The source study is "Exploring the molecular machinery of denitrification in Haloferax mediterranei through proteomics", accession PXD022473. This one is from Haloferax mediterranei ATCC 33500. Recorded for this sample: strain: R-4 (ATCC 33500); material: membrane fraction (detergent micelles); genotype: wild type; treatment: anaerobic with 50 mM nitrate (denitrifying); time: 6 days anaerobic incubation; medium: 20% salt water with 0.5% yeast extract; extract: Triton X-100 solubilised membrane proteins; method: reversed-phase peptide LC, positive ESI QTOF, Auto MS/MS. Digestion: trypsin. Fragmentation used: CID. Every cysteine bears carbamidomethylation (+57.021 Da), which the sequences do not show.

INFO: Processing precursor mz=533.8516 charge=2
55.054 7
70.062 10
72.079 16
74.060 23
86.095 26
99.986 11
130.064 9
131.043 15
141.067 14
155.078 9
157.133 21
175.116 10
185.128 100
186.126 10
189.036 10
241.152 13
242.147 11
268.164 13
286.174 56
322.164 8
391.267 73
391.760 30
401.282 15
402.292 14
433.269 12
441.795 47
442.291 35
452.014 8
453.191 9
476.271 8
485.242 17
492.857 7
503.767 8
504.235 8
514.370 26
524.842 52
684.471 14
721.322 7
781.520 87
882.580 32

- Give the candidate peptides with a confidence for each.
  ALTPGILLLR
Conf.: 99%

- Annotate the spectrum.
  175.116 is y1 +R, 401.282 is y3 +LL, 514.370 is y4 +L, 684.471 is y6 +GI, 781.520 is y7 +P, 391.267 is y7^2+, 882.580 is y8 +T, 441.795 is y8^2+, 185.128 is b2 +AL, 286.174 is b3 +T, 268.164 is b3-18, 157.133 is a2, 524.842 is precursor-18^2+, 70.062 is imm P, 74.060 is imm T, 86.095 is imm L/I

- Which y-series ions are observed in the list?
  y1, y3, y4, y6, y7 and y8.

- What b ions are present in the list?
  b2 and b3.

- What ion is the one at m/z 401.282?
  You are looking at y3 at m/z 401.282, which corresponds to the last 3 residues (LLR), charge 1+.